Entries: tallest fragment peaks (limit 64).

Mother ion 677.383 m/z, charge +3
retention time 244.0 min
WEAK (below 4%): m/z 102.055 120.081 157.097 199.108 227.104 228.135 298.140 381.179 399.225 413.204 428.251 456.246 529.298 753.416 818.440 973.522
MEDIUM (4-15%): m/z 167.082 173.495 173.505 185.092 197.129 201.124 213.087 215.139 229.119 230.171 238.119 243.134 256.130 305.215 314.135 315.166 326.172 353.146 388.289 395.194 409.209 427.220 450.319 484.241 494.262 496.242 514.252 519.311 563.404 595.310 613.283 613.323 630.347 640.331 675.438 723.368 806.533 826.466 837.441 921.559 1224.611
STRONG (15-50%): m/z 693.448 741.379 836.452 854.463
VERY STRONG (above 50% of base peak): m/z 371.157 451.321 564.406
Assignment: TPDLSVQLPSADLELK(+304.21)
Reliability: confident, 99%
Alternatives: none close
Chemical formula: C84[13C]7H153N19[15N]2O30
Monoisotopic mass: 2029.1268 Da
Backbone bonds with an ion: 12 of 15
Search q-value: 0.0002
Taxon: Mus musculus
Order not fixed by the main ion series: T1-P2, P9-A11
Peak labels: 102.055: immonium E | 157.097: internal PS-CO | 167.082: internal PS-H2O | 185.092: internal PS | 199.108: b2+ | 201.124: internal LS | 213.087: internal PD | 215.139: internal LE-CO | 228.135: internal VQ | 229.119: internal DL | 238.119: internal PSA-H2O | 243.134: internal LE | 256.130: internal PSA | 305.215: tag ion | 314.135: b3+ | 315.166: internal SVQ | 326.172: internal PDL | 371.157: internal PSAD | 399.225: a4+ | 409.209: b4-H2O+ | 413.204: internal PDLS | 427.220: b4+ | 428.251: internal LSVQ | 451.321: y1+ | 484.241: internal PSADL | 496.242: b5-H2O+ | 514.252: b5+ | 564.406: y2+ | 595.310: b6-H2O+ | 613.283: internal PSADLE | 613.323: b6+ | 640.331: internal PDLSVQ | 675.438: y3-H2O+ | 693.448: y3+ | 723.368: b7-H2O+ | 741.379: b7+ | 806.533: y4+ | 826.466: a8+ | 836.452: b8-H2O+ | 837.441: b8-NH3+ | 854.463: b8+ | 921.559: y5+ | 1224.611: b12+

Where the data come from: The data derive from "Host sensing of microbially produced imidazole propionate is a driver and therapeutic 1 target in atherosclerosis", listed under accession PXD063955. The biological material was derived from Mus musculus. Digested with trypsin. Spectra were acquired by HCD fragmentation; the instrument was Orbitrap Fusion.